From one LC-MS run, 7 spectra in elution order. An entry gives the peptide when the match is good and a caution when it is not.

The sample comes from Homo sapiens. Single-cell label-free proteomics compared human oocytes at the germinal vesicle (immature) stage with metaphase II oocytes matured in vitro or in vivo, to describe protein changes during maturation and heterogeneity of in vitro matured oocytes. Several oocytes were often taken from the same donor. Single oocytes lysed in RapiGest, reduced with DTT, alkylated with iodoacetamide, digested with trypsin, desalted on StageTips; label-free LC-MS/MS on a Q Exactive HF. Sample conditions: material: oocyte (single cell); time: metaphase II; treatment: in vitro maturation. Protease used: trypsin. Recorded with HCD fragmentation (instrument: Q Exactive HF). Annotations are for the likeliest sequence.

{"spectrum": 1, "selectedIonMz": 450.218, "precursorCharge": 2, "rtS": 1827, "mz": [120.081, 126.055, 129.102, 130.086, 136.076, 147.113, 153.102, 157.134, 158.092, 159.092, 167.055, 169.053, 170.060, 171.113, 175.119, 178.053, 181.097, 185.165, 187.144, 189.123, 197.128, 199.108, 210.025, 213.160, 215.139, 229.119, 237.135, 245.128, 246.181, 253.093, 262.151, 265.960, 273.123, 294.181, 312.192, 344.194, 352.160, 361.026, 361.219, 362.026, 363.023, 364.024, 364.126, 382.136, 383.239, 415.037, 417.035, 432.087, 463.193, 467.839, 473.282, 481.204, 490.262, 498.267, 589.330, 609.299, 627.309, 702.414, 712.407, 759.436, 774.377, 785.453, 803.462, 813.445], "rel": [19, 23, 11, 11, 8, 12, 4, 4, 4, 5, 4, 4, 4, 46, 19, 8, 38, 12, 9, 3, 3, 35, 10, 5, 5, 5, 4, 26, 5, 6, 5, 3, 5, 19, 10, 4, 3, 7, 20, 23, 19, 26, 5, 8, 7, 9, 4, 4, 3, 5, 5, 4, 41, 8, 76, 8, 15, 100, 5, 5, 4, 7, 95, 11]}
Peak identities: -
Sequence: no confident match
Neutral mass: 898.421 Da

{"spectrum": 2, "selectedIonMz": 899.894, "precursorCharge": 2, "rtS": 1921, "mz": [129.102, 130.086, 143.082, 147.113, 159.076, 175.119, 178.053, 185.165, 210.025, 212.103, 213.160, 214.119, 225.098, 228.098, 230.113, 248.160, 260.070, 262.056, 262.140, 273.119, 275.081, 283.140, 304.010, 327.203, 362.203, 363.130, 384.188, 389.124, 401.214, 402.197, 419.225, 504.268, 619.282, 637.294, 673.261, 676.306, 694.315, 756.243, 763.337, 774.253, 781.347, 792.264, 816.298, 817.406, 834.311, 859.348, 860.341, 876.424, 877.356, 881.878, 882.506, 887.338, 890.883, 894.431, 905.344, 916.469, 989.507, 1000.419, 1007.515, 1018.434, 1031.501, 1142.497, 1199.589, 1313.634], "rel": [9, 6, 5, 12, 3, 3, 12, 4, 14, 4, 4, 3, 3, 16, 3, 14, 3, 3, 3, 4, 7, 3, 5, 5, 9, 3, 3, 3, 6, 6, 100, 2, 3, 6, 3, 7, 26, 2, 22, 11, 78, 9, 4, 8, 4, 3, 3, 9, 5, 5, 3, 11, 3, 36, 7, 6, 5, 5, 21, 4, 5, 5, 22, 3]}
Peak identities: -
Sequence: unassigned
Neutral mass: 1797.773 Da

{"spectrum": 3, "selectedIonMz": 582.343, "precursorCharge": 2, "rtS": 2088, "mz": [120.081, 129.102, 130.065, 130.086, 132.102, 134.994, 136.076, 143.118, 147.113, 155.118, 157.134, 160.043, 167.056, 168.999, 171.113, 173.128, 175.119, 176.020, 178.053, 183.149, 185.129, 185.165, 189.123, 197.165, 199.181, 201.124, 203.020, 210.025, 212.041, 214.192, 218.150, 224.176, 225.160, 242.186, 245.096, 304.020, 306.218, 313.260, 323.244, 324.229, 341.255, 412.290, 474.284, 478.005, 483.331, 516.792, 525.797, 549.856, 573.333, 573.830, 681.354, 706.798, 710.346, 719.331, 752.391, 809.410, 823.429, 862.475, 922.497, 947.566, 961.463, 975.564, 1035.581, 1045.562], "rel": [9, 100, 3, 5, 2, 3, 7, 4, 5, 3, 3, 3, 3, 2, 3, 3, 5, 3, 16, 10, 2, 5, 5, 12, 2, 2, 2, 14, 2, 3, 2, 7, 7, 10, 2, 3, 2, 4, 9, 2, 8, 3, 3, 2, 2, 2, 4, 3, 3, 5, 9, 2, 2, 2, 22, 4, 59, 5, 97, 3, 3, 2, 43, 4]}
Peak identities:
175.119 y1
823.429 y6
922.497 y7
1035.581 y8
242.186 b2
341.255 b3
224.176 b2-H2O
225.160 b2-NH3
323.244 b3-H2O
324.229 b3-NH3
214.192 a2
313.260 a3
573.333 precursor-H2O^2
573.830 precursor-NH3^2
136.076 imm Y
Sequence: KLVYEKDLR
Assignment confidence: favoured, 65%
Could also be: something else (outside chance, 35%)
Neutral mass: 1162.671 Da

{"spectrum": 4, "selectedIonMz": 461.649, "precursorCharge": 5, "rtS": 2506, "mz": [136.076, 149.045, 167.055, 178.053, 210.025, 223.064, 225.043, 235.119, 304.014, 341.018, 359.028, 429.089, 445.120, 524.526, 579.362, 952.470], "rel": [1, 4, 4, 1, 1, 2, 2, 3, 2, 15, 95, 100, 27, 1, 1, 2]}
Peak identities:
579.362 y4
952.470 y7
136.076 imm Y
Sequence: IPHLTISHGPWIDEEYKIR
Assignment confidence: uncertain, 60%
Could also be: something else (uncertain, 40%)
Neutral mass: 2303.209 Da

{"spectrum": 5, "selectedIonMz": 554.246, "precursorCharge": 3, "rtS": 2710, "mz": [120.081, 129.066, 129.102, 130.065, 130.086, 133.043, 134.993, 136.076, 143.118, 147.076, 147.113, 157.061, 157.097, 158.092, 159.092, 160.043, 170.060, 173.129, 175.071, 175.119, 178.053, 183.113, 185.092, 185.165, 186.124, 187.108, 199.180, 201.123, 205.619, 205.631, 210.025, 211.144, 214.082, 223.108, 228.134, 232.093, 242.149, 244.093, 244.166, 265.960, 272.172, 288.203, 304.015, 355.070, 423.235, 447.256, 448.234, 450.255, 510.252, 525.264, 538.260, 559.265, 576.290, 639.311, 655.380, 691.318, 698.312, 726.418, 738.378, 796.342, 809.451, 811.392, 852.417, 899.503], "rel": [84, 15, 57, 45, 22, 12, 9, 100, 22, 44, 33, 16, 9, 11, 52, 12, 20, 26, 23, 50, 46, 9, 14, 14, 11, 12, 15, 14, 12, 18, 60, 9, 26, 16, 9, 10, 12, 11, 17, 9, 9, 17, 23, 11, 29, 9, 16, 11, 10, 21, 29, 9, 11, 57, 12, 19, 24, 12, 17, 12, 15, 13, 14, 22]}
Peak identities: -
Sequence: not identified
Neutral mass: 1659.716 Da

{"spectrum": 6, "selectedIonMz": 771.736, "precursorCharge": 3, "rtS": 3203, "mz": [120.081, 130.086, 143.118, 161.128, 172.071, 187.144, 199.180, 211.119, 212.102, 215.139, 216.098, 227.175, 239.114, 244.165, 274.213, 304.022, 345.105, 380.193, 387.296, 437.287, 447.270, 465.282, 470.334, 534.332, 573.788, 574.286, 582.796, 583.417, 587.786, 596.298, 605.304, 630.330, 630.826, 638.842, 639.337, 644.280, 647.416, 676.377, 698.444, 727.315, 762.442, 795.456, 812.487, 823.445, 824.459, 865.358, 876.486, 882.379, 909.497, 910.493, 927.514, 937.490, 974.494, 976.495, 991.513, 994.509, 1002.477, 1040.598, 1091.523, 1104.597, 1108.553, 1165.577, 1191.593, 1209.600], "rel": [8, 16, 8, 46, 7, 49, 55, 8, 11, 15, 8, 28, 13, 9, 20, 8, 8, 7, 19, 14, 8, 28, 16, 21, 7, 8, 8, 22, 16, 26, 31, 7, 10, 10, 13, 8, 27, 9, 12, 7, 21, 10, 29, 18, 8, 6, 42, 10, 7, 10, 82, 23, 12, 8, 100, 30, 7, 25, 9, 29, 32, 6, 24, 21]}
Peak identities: -
Sequence: unknown
Neutral mass: 2312.186 Da

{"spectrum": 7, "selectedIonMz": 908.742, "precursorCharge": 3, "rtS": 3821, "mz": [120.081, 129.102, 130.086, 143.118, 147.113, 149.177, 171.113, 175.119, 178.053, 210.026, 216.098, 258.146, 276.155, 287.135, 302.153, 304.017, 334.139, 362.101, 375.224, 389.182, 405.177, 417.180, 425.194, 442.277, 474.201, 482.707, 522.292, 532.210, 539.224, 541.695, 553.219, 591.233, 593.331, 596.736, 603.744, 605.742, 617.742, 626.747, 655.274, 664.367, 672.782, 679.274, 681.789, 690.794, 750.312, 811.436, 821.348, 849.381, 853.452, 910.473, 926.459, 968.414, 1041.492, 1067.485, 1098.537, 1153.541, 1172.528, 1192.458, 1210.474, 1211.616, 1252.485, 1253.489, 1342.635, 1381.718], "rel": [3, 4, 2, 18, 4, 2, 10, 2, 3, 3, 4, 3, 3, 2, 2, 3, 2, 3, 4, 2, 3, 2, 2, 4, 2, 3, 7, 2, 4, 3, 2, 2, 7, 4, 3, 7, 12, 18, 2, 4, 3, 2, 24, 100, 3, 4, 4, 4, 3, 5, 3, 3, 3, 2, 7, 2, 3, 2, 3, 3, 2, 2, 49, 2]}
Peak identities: -
Sequence: no confident match
Neutral mass: 2723.204 Da